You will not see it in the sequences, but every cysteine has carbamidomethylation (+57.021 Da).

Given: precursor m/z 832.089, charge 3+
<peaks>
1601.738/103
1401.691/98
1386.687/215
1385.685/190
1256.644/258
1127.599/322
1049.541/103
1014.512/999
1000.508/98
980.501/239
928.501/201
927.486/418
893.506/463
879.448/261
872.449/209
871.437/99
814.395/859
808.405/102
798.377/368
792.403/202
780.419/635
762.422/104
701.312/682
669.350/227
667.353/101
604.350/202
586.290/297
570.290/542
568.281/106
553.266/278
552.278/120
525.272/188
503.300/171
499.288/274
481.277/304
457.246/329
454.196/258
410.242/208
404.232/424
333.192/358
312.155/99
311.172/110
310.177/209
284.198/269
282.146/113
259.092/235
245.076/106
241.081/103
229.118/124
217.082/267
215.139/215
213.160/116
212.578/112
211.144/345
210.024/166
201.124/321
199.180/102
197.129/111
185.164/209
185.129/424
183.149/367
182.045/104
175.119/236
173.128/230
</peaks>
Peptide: QGLN(deam)GVPILSEEELSLLDEFYK - strong, 95%
Formula: C113H176N24O39
Calculated monoisotopic mass: 2493.2527 Da
Intensity explained: 62%
Cleavages seen: 14 of 21
Residues whose order the peaks leave open: Q1-V6, S10-E11, Y21-K22
Fragment ions: 1014.512 [y_8]; 814.395 [y_6]; 701.312 [y_5]; 780.419 [b_8]; 570.290 [b_6]; 893.506 [b_9]; 927.486 [y_7]; 183.149 [internal-PI-CO]; 211.144 [internal-PI]; 457.246 [y_3]; 1127.599 [y_9]; 201.124 [internal-LS]; 586.290 [y_4]; 553.266 [b_6-NH3]; 217.082 [internal-SE]; 1256.644 [y_10]; 454.196 [b_5-NH3]; 259.092 [internal-EE]; 173.128 [internal-LS-CO]; 669.350 [internal-PILSEE]; 1386.687 [y_11 13C]; 310.177 [y_2]; 1385.685 [y_11]; 229.118 [internal-LN(deam)]; 552.278 [b_6-H2O]; 282.146 [b_3-NH3]; 197.129 [internal-VP]; 568.281 [y_4-H2O]; 245.076 [internal-DE]; 762.422 [b_8-H2O]; 1601.738 [y_13]; 241.081 [internal-EE-H2O]; 667.353 [b_7]

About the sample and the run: Taxon: Homo sapiens. Recorded for this sample: material: lung tissue; clinical group: adjacent non-malignant lung tissue; method: nanoLC-MS/MS, Q Exactive Plus, data-dependent, label-free. Digestion: trypsin. The fragmentation method was HCD.